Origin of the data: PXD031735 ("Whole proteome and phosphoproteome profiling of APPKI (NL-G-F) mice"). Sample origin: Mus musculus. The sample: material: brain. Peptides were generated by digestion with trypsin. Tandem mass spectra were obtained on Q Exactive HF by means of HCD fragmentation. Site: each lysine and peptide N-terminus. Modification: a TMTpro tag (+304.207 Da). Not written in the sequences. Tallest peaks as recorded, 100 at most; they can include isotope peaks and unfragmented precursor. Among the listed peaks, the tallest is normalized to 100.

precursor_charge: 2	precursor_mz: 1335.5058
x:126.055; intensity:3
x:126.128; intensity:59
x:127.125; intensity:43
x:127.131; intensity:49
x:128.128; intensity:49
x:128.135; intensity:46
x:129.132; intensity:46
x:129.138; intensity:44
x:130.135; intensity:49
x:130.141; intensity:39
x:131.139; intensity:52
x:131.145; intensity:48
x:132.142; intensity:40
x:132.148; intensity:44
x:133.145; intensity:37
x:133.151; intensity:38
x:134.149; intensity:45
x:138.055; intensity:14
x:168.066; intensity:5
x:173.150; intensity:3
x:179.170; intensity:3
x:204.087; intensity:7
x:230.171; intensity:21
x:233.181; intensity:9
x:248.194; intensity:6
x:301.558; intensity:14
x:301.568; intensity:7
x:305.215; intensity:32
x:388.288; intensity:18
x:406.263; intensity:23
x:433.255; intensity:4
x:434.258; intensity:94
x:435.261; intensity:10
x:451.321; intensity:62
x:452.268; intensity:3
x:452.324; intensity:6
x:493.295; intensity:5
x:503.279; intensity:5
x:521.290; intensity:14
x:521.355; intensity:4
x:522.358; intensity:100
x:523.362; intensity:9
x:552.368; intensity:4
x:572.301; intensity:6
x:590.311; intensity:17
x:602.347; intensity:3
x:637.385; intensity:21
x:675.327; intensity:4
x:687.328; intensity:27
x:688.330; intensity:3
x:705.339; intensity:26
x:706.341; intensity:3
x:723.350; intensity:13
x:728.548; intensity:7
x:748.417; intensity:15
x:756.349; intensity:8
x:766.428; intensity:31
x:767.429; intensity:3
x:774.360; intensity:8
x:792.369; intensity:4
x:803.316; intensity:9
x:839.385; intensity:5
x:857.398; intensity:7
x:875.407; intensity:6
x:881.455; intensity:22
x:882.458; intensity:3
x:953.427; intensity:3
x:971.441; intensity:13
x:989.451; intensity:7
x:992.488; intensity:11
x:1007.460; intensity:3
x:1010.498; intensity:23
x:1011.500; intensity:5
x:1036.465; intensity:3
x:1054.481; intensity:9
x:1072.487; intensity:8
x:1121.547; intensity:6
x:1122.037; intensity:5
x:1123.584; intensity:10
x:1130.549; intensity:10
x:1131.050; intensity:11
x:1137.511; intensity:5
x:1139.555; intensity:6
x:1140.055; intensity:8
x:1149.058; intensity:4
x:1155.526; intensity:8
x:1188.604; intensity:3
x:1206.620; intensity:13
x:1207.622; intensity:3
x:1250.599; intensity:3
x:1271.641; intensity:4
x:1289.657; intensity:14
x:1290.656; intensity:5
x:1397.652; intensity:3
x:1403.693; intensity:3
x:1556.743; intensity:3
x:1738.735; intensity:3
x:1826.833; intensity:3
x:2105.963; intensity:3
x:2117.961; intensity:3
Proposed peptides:
1. ESS(ph)DST(ph)NT(ph)T(ph)IEDEDAK, probability 50%
2. ESSDS(ph)T(ph)NT(ph)T(ph)IEDEDAK, probability 35%
3. ESS(ph)DS(ph)TNT(ph)T(ph)IEDEDAK, probability 10%
Positional isomers that this scan does not fully resolve.
From protein: Calcium/calmodulin-dependent protein kinase type II subunit beta (Camk2b, P28652)
Protein positions: 393-408
Observed mass: 2668.997 Da
Peak identities (top candidate): y2 = 522.358 | b1 = 434.258 | y1 = 451.321 | reporter ion = 126.128 | reporter ion = 131.139 | reporter ion = 127.131 | reporter ion = 130.135 | reporter ion = 128.128 | reporter ion = 131.145 | reporter ion = 129.132 | reporter ion = 128.135 | reporter ion = 134.149 | reporter ion = 132.148 | reporter ion = 129.138 | reporter ion = 127.125 | reporter ion = 132.142 | reporter ion = 130.141 | reporter ion = 133.151 | reporter ion = 133.145 | intact tag = 305.215 | y4 = 766.428 | b4-98 = 705.339 | y6 = 1010.498 | a1 = 406.263 | y5 = 881.455 | y3 = 637.385 | b3-98 = 590.311 | y4-18 = 748.417 | b2 = 521.290 | y8-98 = 1206.620 | y6-18 = 992.488 | y7 = 1123.584 | b1+i = 435.261 | y2+i = 523.362 | b4 = 803.316 | y1+i = 452.324 | y6+i = 1011.500 | a2 = 493.295 | b2-18 = 503.279 | b5-98 = 792.369 | y4+i = 767.429 | y5+i = 882.458 | b4-98+i = 706.341 | y8-98+i = 1207.622